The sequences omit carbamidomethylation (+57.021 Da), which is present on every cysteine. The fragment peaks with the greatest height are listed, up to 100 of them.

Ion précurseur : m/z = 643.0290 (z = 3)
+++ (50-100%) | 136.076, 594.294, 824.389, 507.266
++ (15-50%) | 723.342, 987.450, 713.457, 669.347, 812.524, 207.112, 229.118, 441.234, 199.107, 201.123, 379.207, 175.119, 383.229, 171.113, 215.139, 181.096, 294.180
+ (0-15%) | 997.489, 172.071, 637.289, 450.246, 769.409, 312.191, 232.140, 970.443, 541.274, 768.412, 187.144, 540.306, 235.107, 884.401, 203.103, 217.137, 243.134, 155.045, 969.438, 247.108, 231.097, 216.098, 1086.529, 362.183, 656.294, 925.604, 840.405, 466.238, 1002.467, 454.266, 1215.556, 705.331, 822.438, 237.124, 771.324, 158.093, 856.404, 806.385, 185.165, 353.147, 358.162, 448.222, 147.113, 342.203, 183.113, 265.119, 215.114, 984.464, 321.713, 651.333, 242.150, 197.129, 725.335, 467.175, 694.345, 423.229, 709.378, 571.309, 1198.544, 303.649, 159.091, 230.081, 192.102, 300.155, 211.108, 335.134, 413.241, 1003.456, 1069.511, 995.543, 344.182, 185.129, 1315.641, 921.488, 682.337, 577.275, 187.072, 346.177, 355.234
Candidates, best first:
1) ITIQDESSQLVAPTLAIK | fairly confident, 90%
Modified residues: none | Elemental formula: C85H147N21O29 | Precursor mass error: -1.1 ppm | Bonds covered: 7 of 17 | Protein: 16S rRNA (cytosine(967)-C(5))-methyltransferase (rsmB, A0AAX1K0Y0) | Precursor neutral mass: 1926.065 Da
Peak assignments: {"y1": 147.113, "a2": 187.144, "b2-H2O": 197.129, "b2": 215.139, "y6^2+": 321.713, "b5": 571.309, "b6-H2O": 682.337, "y7": 713.457, "y8": 812.524, "b8-H2O": 856.404, "y9": 925.604, "b9-H2O": 984.464, "b9": 1002.467}
Likely interfering peptide: GNPTLEVEVYTESGAFGR, 3+, precursor 642.65. Ions: b2 172.071, y1 175.119, y2 232.140, y3 379.207, y4 450.246, y5 507.266, y7 723.342, y8 824.389, b8 840.405, y9 987.450, y10 1086.529

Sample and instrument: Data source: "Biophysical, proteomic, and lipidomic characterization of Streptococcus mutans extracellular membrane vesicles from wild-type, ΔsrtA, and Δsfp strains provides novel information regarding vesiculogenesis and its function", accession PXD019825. Taxonomy: Streptococcus mutans serotype C. Sample details: material: cytoplasmic membrane; medium: Terleckyj defined medium; genotype: srtA deletion. Protein cleavage by trypsin. The instrument in this experiment was Q Exactive HF.